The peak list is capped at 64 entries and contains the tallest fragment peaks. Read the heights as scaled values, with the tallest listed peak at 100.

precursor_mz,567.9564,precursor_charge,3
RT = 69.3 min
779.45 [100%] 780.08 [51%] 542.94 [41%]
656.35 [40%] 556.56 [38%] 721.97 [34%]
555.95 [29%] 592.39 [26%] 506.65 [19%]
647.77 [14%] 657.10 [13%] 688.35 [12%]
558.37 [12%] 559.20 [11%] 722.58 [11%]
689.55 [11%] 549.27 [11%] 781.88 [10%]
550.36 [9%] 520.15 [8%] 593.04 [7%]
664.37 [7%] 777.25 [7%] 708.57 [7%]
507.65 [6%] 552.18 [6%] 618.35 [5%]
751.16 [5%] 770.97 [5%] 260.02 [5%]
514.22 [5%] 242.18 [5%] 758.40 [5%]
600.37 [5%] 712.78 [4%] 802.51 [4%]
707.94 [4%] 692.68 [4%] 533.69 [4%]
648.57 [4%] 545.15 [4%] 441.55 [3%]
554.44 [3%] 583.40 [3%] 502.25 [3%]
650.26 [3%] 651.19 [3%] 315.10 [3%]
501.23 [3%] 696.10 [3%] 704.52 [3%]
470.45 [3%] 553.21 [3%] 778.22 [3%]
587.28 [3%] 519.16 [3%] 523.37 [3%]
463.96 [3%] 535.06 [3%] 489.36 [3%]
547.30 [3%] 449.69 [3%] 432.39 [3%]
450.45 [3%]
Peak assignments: 664.37 is y5 | 542.94 is y9 2+ | 592.39 is y10 2+ +V | 656.35 is y11 2+ +Q | 721.97 is y12 2+ +M | 779.45 is y13 2+ +D | 549.27 is y14 3+ +S | 260.02 is b3 +GSD | 519.16 is b5 +MQ | 618.35 is b6 +V | 520.15 is y13 3+ or b10 2+
Best hit: GSDMQVGTYVEKLFK
ID confidence: 99%
Competing matches: none found
Elemental formula: C76H120N18O24S; Calculated monoisotopic mass: 1700.8444 Da; Error: +1.8 ppm; Cleavages seen: 7 of 14; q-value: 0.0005; Precursor neutral mass: 1700.847 Da

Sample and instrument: The specimen is from Magallana gigas. Sample details: material: gill mitochondria. The peptides result from digestion with trypsin. Fragmented by CID. The fragment scans are low resolution (about ±0.5 m/z).